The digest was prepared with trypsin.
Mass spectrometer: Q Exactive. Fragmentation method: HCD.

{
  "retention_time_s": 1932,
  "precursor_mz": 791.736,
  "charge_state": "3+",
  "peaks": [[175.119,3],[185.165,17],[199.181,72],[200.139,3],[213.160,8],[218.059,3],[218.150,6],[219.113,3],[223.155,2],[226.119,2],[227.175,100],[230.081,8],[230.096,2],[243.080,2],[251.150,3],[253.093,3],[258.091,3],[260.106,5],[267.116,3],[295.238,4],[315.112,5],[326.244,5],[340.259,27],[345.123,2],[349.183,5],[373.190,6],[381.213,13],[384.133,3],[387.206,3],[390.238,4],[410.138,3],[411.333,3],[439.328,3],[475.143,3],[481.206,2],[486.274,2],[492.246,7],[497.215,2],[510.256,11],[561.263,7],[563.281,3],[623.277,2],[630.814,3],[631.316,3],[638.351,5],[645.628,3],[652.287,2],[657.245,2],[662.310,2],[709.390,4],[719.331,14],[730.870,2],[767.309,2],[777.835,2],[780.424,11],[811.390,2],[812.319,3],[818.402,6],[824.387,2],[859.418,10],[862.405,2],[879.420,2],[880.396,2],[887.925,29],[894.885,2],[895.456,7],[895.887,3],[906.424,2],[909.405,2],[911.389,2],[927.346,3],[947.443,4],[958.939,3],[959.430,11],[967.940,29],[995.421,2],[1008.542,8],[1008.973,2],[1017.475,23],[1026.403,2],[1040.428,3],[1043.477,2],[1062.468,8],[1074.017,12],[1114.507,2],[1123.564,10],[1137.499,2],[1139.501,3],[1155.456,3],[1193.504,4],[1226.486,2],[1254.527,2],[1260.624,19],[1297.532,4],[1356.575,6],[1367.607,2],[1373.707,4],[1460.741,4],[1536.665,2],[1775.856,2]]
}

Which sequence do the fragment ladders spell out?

The precursor is at m/z 791.736, its charge is 3+, and its neutral mass is 2372.186 Da.

y-ion series, C-terminus onward, starting at 19.018 (water plus a proton):
y2 218.150: +199.132 = a gap that may be A + K (this step gives no order)
y3 381.213: +163.063 = Y
y4 510.256: +129.043 = E
y5 638.351: +128.095 = K
y6 709.390: +71.039 = A
y7 780.424: +71.034 = A
y8 895.456: +115.032 = D
y9 1008.542: +113.086 = L/I
y10 1123.564: +115.022 = D
y11 1260.624: +137.060 = H
y12 1373.707: +113.083 = L/I
y13 1460.741: +87.034 = S
MH+ - last y ion: 912.45 = a gap of unknown composition

From the N-terminus, the b series, with one proton (1.007) as its origin:
b2 227.175: +226.168 = a gap consistent with L/I + L/I
b3 340.259: +113.084 = L/I
b4 439.328: +99.069 = V

Between the cleavages of b 439.328 and y 1460.741, by the precursor mass: 474.13 = a gap of unknown composition

From these steps alone: {226.168}LV{474.13}SLHDLDAAKEY{199.132}. Mass does not tell L from I, so L stands for either.

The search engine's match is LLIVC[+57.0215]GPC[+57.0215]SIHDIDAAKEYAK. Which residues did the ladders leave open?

LL accounts for the 226.168 gap (calc. 226.168).
C[+57.0215]GPC[+57.0215] accounts for the 474.13 gap (calc. 474.136).
AK accounts for the 199.132 gap (calc. 199.132).
Calculated mass 2372.187 Da; observed 2372.186 Da.

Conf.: 99%
Assignments:
  185.165 internal IV-CO
  199.181 a2
  200.139 y2-H2O
  213.160 internal IV
  218.059 internal C[+57.0215]G
  218.150 y2
  223.155 internal IH-CO
  227.175 b2
  230.096 internal PC[+57.0215]-CO
  251.150 internal IH
  253.093 internal HD
  258.091 internal PC[+57.0215]
  260.106 internal VC[+57.0215]
  315.112 internal C[+57.0215]GP
  326.244 internal LIV
  340.259 b3
  345.123 internal PC[+57.0215]S
  373.190 internal IVC[+57.0215]
  381.213 y3
  411.333 a4
  439.328 b4
  475.143 internal C[+57.0215]GPC[+57.0215]
  481.206 internal HDID
  486.274 internal LIVC[+57.0215]
  492.246 y4-H2O
  510.256 y4
  630.814 y11 2+
  631.316 y11 2+ isotope
  638.351 y5
  709.390 y6
  730.870 y13 2+
  780.424 y7
  859.418 y15 2+
  879.420 y16-NH3 2+
  887.925 y16 2+
  895.456 y8
  958.939 y17-H2O 2+
  959.430 y17-NH3 2+
  967.940 y17 2+
  1008.542 y9
  1017.475 y18 2+
  1074.017 y19 2+
  1123.564 y10
  1260.624 y11
  1373.707 y12
  1460.741 y13